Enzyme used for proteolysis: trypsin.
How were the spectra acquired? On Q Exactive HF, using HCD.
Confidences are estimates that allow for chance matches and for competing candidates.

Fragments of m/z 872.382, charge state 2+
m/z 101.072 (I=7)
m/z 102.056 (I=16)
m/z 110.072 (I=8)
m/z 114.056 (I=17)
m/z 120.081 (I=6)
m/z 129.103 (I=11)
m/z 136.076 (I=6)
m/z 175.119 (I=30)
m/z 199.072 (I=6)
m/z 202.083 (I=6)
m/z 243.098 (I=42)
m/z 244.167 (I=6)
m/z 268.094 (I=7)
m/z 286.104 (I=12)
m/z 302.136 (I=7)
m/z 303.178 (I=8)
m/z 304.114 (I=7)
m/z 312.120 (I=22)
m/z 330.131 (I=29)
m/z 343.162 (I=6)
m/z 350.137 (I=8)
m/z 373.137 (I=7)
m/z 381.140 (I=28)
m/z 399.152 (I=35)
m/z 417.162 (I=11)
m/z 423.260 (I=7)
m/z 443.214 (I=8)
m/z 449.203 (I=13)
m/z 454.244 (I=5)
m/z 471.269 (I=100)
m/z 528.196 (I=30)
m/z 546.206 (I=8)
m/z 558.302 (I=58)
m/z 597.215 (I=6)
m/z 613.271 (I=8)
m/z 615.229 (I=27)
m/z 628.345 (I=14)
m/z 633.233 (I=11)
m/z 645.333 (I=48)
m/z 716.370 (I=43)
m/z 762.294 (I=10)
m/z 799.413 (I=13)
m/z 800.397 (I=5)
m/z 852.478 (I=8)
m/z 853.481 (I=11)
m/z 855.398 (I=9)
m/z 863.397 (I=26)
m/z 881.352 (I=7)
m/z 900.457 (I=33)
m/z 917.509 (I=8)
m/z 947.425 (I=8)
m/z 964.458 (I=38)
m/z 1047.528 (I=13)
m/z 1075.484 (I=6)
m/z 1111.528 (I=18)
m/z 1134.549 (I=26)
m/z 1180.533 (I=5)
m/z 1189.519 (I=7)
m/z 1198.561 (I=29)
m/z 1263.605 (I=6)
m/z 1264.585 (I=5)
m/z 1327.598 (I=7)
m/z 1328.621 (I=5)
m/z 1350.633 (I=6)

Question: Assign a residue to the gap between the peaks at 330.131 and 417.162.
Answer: The residue mass of serine (S) is 87.032, which matches the gap of 87.031.

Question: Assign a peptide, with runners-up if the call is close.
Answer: (+42.01)-AESSESFTM(+15.99)ASSPAQR
Estimated confidence: 99%

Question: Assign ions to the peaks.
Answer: 101.072 -> imm(Q), 102.056 -> imm(E), 114.056 -> b(1), 120.081 -> imm(F), 175.119 -> y(1), 243.098 -> b(2), 286.104 -> internal ESS-H2O, 302.136 -> a(3), 303.178 -> y(2), 304.114 -> internal ESS, 312.120 -> b(3)-H2O, 330.131 -> b(3), 343.162 -> internal ASSP, 399.152 -> b(4)-H2O, 417.162 -> b(4), 454.244 -> y(4)-NH3, 471.269 -> y(4), 528.196 -> b(5)-H2O, 546.206 -> b(5), 558.302 -> y(5), 615.229 -> b(6)-H2O, 633.233 -> b(6), 645.333 -> y(6), 716.370 -> y(7), 762.294 -> b(7)-H2O, 799.413 -> y(8)-CH4SO, 863.397 -> y(8), 881.352 -> b(8), 900.457 -> y(9)-CH4SO, 947.425 -> y(9)-NH3, 964.458 -> y(9), 1047.528 -> y(10)-CH4SO, 1111.528 -> y(10), 1180.533 -> y(11)-H2O, 1198.561 -> y(11), 1263.605 -> y(12)-CH4SO, 1327.598 -> y(12), 1350.633 -> y(13)-CH4SO

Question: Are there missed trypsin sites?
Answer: There are none.

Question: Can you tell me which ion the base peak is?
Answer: That's y(4) at m/z 471.269, in other words the last 4 residues (PAQR), charge 1+.